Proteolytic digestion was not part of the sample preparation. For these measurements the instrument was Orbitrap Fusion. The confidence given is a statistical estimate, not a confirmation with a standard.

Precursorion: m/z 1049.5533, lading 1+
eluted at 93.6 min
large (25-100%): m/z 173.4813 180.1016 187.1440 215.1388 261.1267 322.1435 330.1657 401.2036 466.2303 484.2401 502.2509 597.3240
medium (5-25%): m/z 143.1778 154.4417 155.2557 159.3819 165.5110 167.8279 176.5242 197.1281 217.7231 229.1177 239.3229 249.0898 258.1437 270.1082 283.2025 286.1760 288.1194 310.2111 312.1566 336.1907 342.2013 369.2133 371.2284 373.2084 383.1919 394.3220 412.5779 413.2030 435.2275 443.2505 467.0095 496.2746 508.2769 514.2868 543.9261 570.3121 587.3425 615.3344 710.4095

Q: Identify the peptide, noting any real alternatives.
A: TLATDILM[Oxidation]GV (prob. 98%)

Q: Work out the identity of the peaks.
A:
322.1435: y3
435.2275: y4
215.1388: b2
286.1760: b3
502.2509: b5
615.3344: b6
258.1437: y3-CH4SO
371.2284: y4-CH4SO
484.2401: b5-H2O
597.3240: b6-H2O
710.4095: b7-H2O
187.1440: a2
587.3425: a6
270.1082: internal-ATD-H2O
288.1194: internal-ATD
312.1566: internal-TDI-H2O
330.1657: internal-TDI
342.2013: internal-DIL
401.2036: internal-LATD
443.2505: internal-TDIL

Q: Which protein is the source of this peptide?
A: ATP-dependent RNA helicase DHX15 (DHX15, O43143), residues 266 to 275.

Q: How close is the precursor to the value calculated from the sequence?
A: The error is -1.4 ppm, given a calculated m/z of 1049.5547.